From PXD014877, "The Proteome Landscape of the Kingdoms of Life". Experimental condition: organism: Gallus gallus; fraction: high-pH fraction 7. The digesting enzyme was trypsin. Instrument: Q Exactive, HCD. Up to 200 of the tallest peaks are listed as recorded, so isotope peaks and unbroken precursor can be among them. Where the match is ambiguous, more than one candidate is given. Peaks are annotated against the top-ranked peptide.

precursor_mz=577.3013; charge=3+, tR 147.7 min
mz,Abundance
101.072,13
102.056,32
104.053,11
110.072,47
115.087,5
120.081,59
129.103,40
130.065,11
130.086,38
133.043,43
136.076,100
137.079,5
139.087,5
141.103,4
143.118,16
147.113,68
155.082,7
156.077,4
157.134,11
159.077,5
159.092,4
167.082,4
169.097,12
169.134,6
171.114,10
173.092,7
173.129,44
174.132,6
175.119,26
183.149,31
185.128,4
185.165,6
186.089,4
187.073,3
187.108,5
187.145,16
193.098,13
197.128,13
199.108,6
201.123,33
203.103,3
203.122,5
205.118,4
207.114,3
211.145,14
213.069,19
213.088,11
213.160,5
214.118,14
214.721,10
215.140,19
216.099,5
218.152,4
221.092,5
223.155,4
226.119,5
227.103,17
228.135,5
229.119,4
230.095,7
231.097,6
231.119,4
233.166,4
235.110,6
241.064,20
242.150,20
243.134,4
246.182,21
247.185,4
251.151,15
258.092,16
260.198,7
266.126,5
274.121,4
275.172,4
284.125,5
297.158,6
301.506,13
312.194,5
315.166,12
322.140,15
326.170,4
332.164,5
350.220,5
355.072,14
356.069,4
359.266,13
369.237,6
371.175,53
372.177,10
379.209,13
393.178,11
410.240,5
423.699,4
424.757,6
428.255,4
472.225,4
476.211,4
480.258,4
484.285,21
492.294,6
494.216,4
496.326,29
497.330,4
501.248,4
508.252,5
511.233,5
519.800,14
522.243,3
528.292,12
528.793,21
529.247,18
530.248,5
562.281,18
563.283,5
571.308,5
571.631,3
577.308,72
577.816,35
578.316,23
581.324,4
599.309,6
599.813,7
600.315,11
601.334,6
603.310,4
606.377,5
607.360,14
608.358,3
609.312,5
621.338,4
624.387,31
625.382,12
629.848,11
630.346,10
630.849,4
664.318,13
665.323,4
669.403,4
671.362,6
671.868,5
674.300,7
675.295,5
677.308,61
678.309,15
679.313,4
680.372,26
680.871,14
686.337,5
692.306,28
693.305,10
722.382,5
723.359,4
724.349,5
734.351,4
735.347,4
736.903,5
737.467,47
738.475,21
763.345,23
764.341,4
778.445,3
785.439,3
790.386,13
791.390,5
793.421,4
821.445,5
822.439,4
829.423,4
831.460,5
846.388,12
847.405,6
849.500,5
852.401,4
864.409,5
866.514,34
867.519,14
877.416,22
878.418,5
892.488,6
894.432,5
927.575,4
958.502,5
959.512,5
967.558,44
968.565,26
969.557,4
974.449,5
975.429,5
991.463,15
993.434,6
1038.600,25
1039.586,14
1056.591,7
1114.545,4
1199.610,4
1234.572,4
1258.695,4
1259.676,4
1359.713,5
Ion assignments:
101.072	imm. Q
102.056	imm. E
110.072	imm. H
129.103	y1-H2O
130.086	y1-NH3
133.043	a1
136.076	imm. Y
137.079	imm. Y M+1
147.113	y1
155.082	int. AT-H2O
159.077	int. TG
173.092	int. AT
183.149	int. PI-CO
185.165	int. LV-CO
187.145	int. IT-CO
193.098	int. GY-CO
197.128	int. IT-H2O
203.103	int. TE-CO
207.114	int. YA-CO
211.145	int. PI
213.088	int. TE-H2O
213.160	int. LV
215.140	int. IT
221.092	int. GY
223.155	int. HL-CO
230.095	a2
231.097	int. TE
235.110	int. YA
242.150	int. LQ
243.134	int. EL
246.182	y2
247.185	y2 M+1
251.151	int. HL
258.092	b2
266.126	int. QH
312.194	int. PIT
322.140	int. TGY
350.220	int. HLV
359.266	y3
369.237	y6^2
371.175	b3
372.177	b3 M+1
379.209	int. LQH
393.178	int. TGYA
424.757	y7-H2O^2
472.225	b4
484.285	y8^2
492.294	int. LQHL
496.326	y4
497.330	y4 M+1
501.248	a5
508.252	int. ELQH
511.233	b5-H2O
519.800	y9^2
529.247	b5
530.248	b5 M+1
571.308	p-H2O^3
571.631	p-NH3^3
577.308	p^3
601.334	y10^2
607.360	y5-NH3
621.338	y11-NH3^2
624.387	y5
629.848	y11^2
630.346	y11^2 M+1
630.849	y11^2 M+2
664.318	a6
665.323	a6 M+1
671.362	y12-H2O^2
671.868	y12-H2O^2 M+1
674.300	b6-H2O
677.308	b12-H2O^2
680.372	y12^2
680.871	y12^2 M+1
692.306	b6
693.305	b6 M+1
734.351	b13-NH3^2
735.347	a7
736.903	y13^2
737.467	y6
738.475	y6 M+1
763.345	b7
764.341	b7 M+1
785.439	y14^2
846.388	b8-H2O
866.514	y7
867.519	y7 M+1
967.558	y8
968.565	y8 M+1
975.429	b9-H2O
993.434	b9
1038.600	y9
1234.572	b11
1258.695	y11
1359.713	y12
Assignment: C[+57.0215]PITGYATELQHLVK
ID confidence: 95%
Modified residues: carbamidomethylation on C1
Molecular formula: C77H124N20O23S
Monoisotopic mass: 1728.8869 Da
Error: -2.8 ppm
Explained intensity: 63%
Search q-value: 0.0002
Protein: Peroxisome assembly protein 12 (PEX12, A0A8V1AN23)
Stretches of unproven order: none